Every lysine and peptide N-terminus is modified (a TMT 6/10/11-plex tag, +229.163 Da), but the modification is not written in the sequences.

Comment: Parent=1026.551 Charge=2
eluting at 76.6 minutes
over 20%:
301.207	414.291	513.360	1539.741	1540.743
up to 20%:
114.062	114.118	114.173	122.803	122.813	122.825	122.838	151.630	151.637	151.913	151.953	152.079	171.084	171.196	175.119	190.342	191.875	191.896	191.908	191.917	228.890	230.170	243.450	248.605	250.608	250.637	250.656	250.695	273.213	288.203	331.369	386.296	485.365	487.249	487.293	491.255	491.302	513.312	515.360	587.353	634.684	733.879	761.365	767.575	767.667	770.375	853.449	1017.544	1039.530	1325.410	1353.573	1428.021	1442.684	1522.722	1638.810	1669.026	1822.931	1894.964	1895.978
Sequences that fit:
  ALVPSGASTGEHEAVELR, 0.99
Mods: only the fixed ones
Formula: C85[13C]4H147N24[15N]O30
Explained intensity: 64%
Backbone bonds with an ion: 8 of 17
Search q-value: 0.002
Protein: Enolase (eno, A0A171JAF8)
Measured neutral mass: 2051.087 Da
Annotation:
175.119,y1
288.203,y2
587.353,y5
853.449,y7
1442.684,y14
1539.741,y15
770.375,y15++
1638.810,y16
301.207,b1
414.291,b2
513.360,b3
1522.722,y15-NH3
761.365,y15-H2O++
273.213,a1
386.296,a2
485.365,a3
1017.544,parent-H2O++
230.170,intact tag
1540.743,y15 iso1

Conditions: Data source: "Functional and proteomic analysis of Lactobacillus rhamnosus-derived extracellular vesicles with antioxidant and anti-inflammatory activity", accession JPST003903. Sample origin: Lacticaseibacillus rhamnosus. Recorded for this sample: strain: BS-Pro-8 (KCTC 15876BP); material: bacterial vesicles (extracellular vesicles and cell-derived vesicles, pooled); method: TMT 6-plex, nano-LC C18, Orbitrap Exploris 480; tmt channels: extracellular vesicles and cell-derived vesicles. The digest was prepared with trypsin. Fragmentation: HCD.